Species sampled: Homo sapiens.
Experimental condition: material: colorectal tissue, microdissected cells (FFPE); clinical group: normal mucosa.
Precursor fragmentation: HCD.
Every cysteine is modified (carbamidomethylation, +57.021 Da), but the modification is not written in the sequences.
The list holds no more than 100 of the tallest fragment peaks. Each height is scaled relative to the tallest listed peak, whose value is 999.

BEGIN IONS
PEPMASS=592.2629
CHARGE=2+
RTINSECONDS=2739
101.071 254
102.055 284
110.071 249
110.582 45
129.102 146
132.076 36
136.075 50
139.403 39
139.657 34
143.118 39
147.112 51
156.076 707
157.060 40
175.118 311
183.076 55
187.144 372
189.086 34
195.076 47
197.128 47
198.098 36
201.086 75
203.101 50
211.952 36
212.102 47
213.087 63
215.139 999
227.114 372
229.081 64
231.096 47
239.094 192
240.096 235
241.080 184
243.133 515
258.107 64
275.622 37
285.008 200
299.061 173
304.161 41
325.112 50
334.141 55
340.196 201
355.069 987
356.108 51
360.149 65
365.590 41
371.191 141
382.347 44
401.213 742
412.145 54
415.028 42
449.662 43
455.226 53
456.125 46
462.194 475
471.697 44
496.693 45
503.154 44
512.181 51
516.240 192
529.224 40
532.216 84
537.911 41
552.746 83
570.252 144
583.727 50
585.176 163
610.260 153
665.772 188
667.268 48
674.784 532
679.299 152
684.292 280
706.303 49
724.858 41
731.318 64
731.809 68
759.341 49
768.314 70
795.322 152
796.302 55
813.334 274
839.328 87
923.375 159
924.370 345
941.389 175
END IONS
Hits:
#1 LEQENDDLAH (99%)
Chemical formula: C48H74N14O21; Mass error: -3.4 ppm; Cleavages seen: 8 of 9; Order not fixed by the main ion series: L1-E2
Assignments: 101.071 is Imm-Q, 102.055 is Imm-E, 110.071 is Imm-H, 156.076 is y1, 215.139 is a2, 227.114 is y2, 240.096 is EQ-H2O internal, 243.133 is b2, 258.107 is EQ internal, 334.141 is y6-NH3++, 340.196 is y3, 371.191 is b3, 455.226 is y4, 462.194 is y8-H2O++, 570.252 is y5, 667.268 is y6-NH3, 684.292 is y6, 795.322 is y7-H2O, 796.302 is y7-NH3, 813.334 is y7, 923.375 is y8-H2O, 924.370 is y8-NH3, 941.389 is y8